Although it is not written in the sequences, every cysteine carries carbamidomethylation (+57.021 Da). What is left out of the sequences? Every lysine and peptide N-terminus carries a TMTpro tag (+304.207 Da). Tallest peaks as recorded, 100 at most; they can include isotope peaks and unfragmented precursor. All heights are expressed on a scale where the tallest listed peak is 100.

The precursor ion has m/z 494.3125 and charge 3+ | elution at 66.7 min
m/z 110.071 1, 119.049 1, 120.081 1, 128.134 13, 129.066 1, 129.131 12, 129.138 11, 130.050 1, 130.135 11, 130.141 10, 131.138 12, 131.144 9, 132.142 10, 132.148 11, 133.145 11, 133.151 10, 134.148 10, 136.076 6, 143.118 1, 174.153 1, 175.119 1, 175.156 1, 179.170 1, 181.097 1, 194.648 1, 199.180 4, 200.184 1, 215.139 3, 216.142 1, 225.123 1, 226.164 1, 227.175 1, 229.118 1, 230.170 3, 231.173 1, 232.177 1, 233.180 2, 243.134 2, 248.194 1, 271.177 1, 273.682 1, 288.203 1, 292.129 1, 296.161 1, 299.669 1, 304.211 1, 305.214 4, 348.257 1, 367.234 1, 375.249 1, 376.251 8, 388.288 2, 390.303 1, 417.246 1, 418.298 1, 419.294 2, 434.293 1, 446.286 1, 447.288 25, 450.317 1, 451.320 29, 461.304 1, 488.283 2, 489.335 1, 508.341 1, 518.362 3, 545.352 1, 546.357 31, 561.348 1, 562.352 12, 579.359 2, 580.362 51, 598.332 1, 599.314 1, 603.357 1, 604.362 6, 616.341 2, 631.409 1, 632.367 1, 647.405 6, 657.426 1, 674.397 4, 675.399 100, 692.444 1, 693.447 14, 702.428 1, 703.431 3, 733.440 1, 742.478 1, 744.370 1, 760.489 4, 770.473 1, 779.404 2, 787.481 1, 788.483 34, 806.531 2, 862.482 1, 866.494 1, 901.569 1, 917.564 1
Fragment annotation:
* 675.399 = b_4
* 580.362 = y_2
* 788.483 = b_5
* 546.357 = b_3
* 451.320 = y_1
* 447.288 = b_2
* 693.447 = y_3
* 128.134 = tag reporter
* 129.131 = tag reporter
* 562.352 = y_2-H2O
* 131.138 = tag reporter
* 130.135 = tag reporter
* 132.148 = tag reporter
* 129.138 = tag reporter
* 133.145 = tag reporter
* 130.141 = tag reporter
* 134.148 = tag reporter
* 133.151 = tag reporter
* 132.142 = tag reporter
* 131.144 = tag reporter
* 376.251 = b_1
* 647.405 = a_4
* 760.489 = a_5
* 305.214 = cleaved tag
* 199.180 = int(LI-CO)
* 215.139 = int(EL-CO)
* 518.362 = a_3
* 806.531 = y_4
* 243.134 = int(EL)
* 419.294 = a_2
* 348.257 = a_1
* 226.164 = y_1(2+)
* 770.473 = b_5-H2O
* 227.175 = int(LI)
* 229.118 = int(VE)
* 901.569 = b_6
* 434.293 = y_1-NH3
* 917.564 = y_5-H2O
* 200.184 = int(LI-CO) isotope
* 216.142 = int(EL-CO) isotope
* 225.123 = int(EL-H2O)
Best hit: AAVELIEK (99%)
Chemical formula: C55[13C]14H119N11[15N]4O19 | Calculated monoisotopic mass: 1479.9158 Da | Precursor error: -0.1 ppm | Intensity explained: 89% | Bond coverage: 7 of 7 | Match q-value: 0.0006 | Source protein: Monofunctional C1-tetrahydrofolate synthase, mitochondrial (Mthfd1l, B2GUZ3) | Organism: Rattus norvegicus | Measured neutral mass: 1479.916 Da | Residues the ladder does not order: none

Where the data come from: The sample was obtained from Rattus norvegicus. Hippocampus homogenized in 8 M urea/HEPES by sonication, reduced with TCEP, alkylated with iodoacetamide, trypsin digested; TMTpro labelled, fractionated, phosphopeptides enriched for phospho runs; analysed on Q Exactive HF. Experimental condition: material: hippocampus; time: aged (70 weeks old at start); tmt mix: ethanol gavage and water gavage rats; fraction: 2. The proteins underwent trypsin digestion. Instrument: Q Exactive HF.